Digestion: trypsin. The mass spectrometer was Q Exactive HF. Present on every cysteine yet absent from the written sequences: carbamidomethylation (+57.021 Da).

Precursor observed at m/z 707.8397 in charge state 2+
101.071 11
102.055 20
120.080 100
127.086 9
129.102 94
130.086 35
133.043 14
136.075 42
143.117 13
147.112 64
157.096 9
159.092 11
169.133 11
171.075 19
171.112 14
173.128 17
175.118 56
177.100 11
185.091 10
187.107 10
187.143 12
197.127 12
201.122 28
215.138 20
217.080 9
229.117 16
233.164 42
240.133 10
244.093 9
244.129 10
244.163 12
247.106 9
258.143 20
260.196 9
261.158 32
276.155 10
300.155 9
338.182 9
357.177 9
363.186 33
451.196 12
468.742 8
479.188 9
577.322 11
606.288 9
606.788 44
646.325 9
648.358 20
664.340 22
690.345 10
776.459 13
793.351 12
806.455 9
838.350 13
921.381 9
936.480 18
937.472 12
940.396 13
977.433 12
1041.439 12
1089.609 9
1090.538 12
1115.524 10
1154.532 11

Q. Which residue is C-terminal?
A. Lysine, written K.

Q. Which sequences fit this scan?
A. [-17.0265]-QYGFCKATLSEK, 99%

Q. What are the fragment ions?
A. Q immonium 101.071 | E immonium 102.055 | F immonium 120.080 | y1-H2O 129.102 | y1-NH3 130.086 | C(cam) immonium 133.043 | Y immonium 136.075 | y1 147.112 | a2 247.106 | y2-H2O 258.143 | y2 276.155 | y3 363.186 | a4 451.196 | y8^2+ 468.742 | b4 479.188 | y5 577.322 | y6 648.358 | y7 776.459 | b7 838.350 | b8-H2O 921.381 | y8 936.480

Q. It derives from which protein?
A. Alpha-2-HS-glycoprotein (AHSG, P02765), residues 226 to 237.

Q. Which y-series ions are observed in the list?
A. y1, y2, y3, y5, y6, y7 and y8.

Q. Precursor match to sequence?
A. Using the theoretical m/z of 707.8372, one obtains an error of +3.5 ppm.

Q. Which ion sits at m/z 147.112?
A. m/z 147.112, ion y1, the last residue (K), charge 1+.